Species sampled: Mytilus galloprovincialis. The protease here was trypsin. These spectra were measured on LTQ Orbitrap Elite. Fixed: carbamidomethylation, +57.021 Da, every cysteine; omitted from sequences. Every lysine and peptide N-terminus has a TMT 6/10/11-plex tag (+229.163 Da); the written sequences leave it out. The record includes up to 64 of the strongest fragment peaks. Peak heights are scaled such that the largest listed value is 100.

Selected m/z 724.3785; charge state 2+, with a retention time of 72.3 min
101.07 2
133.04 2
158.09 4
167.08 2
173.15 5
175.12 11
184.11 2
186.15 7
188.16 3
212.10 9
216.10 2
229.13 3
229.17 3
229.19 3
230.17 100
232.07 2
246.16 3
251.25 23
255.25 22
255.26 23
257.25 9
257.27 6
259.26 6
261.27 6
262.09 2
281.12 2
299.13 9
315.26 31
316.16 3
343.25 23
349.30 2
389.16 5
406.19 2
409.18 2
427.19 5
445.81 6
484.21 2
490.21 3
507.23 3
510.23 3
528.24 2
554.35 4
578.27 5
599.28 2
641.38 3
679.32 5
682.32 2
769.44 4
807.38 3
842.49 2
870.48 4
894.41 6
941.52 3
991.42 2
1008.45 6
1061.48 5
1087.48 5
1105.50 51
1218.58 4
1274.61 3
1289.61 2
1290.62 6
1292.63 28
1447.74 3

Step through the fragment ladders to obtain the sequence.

In neutral form, the 2+ precursor at m/z 724.3785 has a mass of 1446.742 Da.

y ladder, read from the C-terminal end, beginning with water plus a proton (19.018):
y1 175.12: +156.10 = R
y2 246.16: +71.04 = A
y3 406.19: +160.03 = C(+57.02)
y4 507.23: +101.04 = T
y5 578.27: +71.04 = A
y6 679.32: +101.05 = T
y7 807.38: +128.06 = Q
y8 894.41: +87.03 = S
y9 1008.45: +114.04 = N
y10 1105.50: +97.05 = P
What is left from the last y ion to MH+: 342.25 = L/I with the terminal +229.16

b fragments, read from the N-terminus, starting with one proton (1.007):
b1 343.25: +342.24 = L/I with the terminal +229.16
b3 554.35: +211.10 = a gap that may be N + P (this step gives no order)
b4 641.38: +87.03 = S
b5 769.44: +128.06 = Q
b6 870.48: +101.04 = T
b7 941.52: +71.04 = A

Matched peptide: LPNSQTATCAR. Calculated mass: 1446.745 Da. Telling L from I takes more than these masses.

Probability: 0.99
Matched peaks:
- intact tag, 230.17
- y10, 1105.50
- a1, 315.26
- b1, 343.25
- y1, 175.12
- internal-PNS, 299.13
- y8, 894.41
- y9, 1008.45
- internal-PNSQ, 427.19
- y10-H2O, 1087.48
- y5, 578.27
- y3-NH3, 389.16
- y6, 679.32
- b5, 769.44
- y1-NH3, 158.09
- b6, 870.48
- b3, 554.35
- y2-NH3, 229.13
- parent, 1447.74
- y2, 246.16
- y7, 807.38
- y4-NH3, 490.21
- b4, 641.38
- y4, 507.23
- b7, 941.52
- y3, 406.19
- internal-PNSQT, 528.24
- y9-NH3, 991.42
- C(cam) immonium, 133.04
- internal-PNSQTA, 599.28
- y5-NH3^2+, 281.12
- a6, 842.49
- Q immonium, 101.07